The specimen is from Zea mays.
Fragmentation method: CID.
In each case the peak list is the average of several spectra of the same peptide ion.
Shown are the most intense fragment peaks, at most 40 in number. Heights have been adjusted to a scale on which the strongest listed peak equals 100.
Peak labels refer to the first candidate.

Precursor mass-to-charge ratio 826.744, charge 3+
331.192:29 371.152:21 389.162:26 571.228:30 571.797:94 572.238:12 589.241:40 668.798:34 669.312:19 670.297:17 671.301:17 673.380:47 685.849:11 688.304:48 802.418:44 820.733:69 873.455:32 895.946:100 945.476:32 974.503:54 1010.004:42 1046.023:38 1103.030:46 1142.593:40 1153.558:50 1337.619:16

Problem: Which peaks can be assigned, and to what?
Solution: 331.192 y3, 673.380 y7, 802.418 y8, 873.455 y9, 974.503 y10, 1142.593 y12, 571.797 y12++, 685.849 y14++, 895.946 y18++, 945.476 y19++, 1010.004 y20++, 1103.030 y22++, 1153.558 y23++, 389.162 b4, 589.241 b6, 688.304 b7, 668.798 b13++, 371.152 b4-H2O, 571.228 b6-H2O, 670.297 b7-H2O, 820.733 precursor-H2O+++, 572.238 b6-H2O isotope

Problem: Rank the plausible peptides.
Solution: TATDAEVPVHSPMPATAEASALSPK
Confidence in the match: secure, 99%
Could also be: none found